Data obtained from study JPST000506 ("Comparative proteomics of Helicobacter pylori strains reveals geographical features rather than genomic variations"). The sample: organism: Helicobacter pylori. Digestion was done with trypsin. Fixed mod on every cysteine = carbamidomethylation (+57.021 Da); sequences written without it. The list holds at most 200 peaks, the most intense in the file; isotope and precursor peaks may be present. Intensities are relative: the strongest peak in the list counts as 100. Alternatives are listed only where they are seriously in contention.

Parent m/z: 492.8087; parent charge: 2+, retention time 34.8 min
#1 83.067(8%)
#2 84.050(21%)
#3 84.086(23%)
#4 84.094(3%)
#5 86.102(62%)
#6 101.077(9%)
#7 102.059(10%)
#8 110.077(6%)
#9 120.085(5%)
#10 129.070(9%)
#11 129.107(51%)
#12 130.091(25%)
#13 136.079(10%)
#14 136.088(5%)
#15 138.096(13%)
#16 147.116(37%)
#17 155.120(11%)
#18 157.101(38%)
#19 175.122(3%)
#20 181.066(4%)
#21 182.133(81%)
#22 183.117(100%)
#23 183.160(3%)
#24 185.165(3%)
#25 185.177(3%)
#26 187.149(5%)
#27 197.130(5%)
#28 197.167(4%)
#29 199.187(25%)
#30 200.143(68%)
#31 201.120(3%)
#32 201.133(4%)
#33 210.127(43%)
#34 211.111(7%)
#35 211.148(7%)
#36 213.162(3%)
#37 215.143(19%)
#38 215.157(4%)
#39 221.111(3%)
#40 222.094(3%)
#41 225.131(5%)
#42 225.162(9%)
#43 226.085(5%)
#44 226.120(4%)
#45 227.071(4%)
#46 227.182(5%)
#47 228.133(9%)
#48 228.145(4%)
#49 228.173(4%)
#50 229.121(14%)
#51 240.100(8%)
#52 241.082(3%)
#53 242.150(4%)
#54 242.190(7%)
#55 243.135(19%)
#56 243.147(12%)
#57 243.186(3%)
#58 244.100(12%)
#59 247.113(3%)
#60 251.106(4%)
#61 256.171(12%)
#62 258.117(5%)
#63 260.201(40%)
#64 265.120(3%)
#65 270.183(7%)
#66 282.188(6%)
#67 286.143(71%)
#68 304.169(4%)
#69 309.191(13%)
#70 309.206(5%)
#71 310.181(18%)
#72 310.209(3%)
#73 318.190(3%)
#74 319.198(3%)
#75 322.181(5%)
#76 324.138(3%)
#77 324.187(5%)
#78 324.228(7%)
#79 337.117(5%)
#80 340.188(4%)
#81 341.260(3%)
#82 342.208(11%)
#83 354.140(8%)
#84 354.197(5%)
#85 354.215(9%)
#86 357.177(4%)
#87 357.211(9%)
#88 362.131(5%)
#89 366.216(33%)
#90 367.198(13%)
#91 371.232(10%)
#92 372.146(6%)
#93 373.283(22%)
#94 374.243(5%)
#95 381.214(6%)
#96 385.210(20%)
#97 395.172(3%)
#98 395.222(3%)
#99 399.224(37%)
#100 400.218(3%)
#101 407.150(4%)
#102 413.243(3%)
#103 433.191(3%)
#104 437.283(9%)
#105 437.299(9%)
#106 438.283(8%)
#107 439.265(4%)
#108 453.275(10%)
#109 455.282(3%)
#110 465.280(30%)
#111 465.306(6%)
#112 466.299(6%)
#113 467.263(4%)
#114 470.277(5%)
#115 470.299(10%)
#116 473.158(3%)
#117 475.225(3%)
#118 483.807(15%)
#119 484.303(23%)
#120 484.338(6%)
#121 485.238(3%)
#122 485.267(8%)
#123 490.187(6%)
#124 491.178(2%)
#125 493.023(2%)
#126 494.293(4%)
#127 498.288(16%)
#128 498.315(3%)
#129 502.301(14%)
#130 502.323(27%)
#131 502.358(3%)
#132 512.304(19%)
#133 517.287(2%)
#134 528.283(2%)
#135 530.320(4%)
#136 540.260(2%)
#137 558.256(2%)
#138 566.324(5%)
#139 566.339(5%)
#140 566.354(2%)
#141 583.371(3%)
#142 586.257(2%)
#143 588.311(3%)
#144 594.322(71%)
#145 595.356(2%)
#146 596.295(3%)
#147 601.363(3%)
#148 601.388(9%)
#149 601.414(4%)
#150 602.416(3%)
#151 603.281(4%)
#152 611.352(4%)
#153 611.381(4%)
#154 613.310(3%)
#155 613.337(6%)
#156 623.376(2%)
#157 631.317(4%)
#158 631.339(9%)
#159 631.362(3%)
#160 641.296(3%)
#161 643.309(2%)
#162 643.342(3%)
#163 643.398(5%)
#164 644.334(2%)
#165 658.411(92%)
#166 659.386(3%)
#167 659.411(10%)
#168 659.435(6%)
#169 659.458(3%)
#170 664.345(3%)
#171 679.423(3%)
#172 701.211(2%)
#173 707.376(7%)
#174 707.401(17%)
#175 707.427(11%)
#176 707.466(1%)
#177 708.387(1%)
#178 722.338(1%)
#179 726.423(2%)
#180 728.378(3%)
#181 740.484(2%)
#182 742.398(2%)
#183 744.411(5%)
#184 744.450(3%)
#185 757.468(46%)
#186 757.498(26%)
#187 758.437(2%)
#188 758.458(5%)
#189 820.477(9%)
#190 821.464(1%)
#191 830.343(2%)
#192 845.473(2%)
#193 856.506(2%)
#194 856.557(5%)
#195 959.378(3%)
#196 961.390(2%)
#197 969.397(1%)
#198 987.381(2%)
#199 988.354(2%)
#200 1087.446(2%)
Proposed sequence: QVVGVELLK
Match probability: 0.99
Could also be: none close
Elemental formula: C45H81N11O13 | Error: +1.3 ppm | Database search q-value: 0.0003 | Protein: Thiamine-phosphate synthase (thiE, O25514) | Position in protein: 157-165 | Taxon: Helicobacter pylori | Order not fixed by the main ion series: none
Marked peaks:
y1: 147.116
y2: 260.201
y3: 373.283
y4: 502.323
y5: 601.388
y6: 658.411
y7: 757.468
y8: 856.557
b2: 228.133
y1-NH3: 130.091
y2-H2O: 242.190
y4-NH3++: 243.147
y5-H2O: 583.371
y7-NH3: 740.484
b2-H2O: 210.127
b2-NH3: 211.111
b3-H2O: 309.191
b3-NH3: 310.181
b4-H2O: 366.216
b4-NH3: 367.198
b5-H2O: 465.280
b6-H2O: 594.322
b7-H2O: 707.401
b8-H2O: 820.477
b8-NH3: 821.464
a2: 200.143
precursor-H2O++: 483.807
precursor-NH3++: 484.303
internal GVE: 286.143
internal VEL-H2O: 324.187
internal VEL: 342.208
internal VGVE: 385.210
internal GVEL: 399.224
internal VELL: 455.282
y6 isotope: 659.411